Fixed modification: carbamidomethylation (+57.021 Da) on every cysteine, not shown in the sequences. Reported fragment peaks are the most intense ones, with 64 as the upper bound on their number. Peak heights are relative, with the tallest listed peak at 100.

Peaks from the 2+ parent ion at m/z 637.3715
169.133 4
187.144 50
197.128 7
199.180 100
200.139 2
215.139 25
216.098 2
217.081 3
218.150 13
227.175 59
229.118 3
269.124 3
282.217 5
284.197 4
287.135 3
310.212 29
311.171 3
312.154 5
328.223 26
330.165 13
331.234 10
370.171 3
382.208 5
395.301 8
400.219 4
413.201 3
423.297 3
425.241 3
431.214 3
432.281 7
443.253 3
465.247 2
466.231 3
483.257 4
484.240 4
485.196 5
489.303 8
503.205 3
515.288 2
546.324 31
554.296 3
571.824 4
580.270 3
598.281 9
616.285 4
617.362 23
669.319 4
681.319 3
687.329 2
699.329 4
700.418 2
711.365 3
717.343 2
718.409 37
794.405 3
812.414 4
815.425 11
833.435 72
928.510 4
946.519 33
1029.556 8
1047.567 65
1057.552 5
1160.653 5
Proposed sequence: LLTLDTAGGTLAK
Estimated confidence: 99%
Mods: none
Calculated monoisotopic mass: 1272.7289 Da
Cleavages seen: 11 of 12
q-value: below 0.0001
Protein's organism: Ruegeria pomeroyi
Annotation: int. LT-CO at 187.144, int. LT-H2O at 197.128, a2 at 199.180, y2-H2O at 200.139, int. LT at 215.139, int. GGT at 216.098, int. DT at 217.081, y2 at 218.150, b2 at 227.175, int. LD at 229.118, int. TAGG at 287.135, b3-H2O at 310.212, int. TLD-H2O at 312.154, b3 at 328.223, int. TLD at 330.165, y3 at 331.234, b4-H2O at 423.297, int. TLDT at 431.214, y4 at 432.281, int. LTLD at 443.253, y10-NH3 2+ at 465.247, y5 at 489.303, y6 at 546.324, y12-H2O 2+ at 571.824, y7 at 617.362, y8 at 718.409, y9-H2O at 815.425, y9 at 833.435, y10-H2O at 928.510, y10 at 946.519, y11-H2O at 1029.556, y11 at 1047.567, y12 at 1160.653

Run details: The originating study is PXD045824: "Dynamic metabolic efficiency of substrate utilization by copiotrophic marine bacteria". Organisms in this study: Alteromonas macleodii and Ruegeria pomeroyi DSS-3. The sample: strain: DSS-3; material: cells; medium: glucose + acetate. The digesting enzyme was trypsin. Acquisition was done on Orbitrap Fusion.